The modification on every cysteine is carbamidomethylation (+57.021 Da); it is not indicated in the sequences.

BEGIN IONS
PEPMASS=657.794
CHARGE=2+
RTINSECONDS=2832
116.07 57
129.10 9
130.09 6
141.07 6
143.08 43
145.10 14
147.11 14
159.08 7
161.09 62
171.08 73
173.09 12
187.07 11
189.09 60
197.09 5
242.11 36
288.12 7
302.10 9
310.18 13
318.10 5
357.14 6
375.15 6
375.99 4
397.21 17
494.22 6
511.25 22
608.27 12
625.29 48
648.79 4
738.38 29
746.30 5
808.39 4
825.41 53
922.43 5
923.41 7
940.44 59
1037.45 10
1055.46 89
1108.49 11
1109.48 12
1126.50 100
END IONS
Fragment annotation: 147.11 -> y1; 310.18 -> y2; 397.21 -> y3; 511.25 -> y4; 625.29 -> y5; 738.38 -> y6; 825.41 -> y7; 940.44 -> y8; 1055.46 -> y9; 1126.50 -> y10; 189.09 -> b2; 375.15 -> b4; 129.10 -> y1-H2O; 130.09 -> y1-NH3; 494.22 -> y4-NH3; 608.27 -> y5-NH3; 808.39 -> y7-NH3; 922.43 -> y8-H2O; 923.41 -> y8-NH3; 1037.45 -> y9-H2O; 1108.49 -> y10-H2O; 1109.48 -> y10-NH3; 171.08 -> b2-H2O; 242.11 -> b3-H2O; 357.14 -> b4-H2O; 161.09 -> a2; 648.79 -> parent-H2O^2; 145.10 -> internal-TA-CO; 159.08 -> internal-AD-CO; 173.09 -> internal-TA; 187.07 -> internal-AD; 288.12 -> internal-TAD; 302.10 -> internal-ADD; 318.10 -> internal-DDS
Candidate: STADDSLNNSYK
Assignment confidence: 99%
Monoisotopic mass: 1313.5735 Da; Backbone bonds with an ion: 10 of 11; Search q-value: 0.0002; Neutral mass: 1313.573 Da; Residues the ladder does not order: S1-T2

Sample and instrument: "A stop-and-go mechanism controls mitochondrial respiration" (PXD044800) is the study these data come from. organism=Saccharomyces cerevisiae. Experimental condition: material: mitochondria. The proteins had been digested by trypsin. The spectra were recorded on Orbitrap Exploris 480.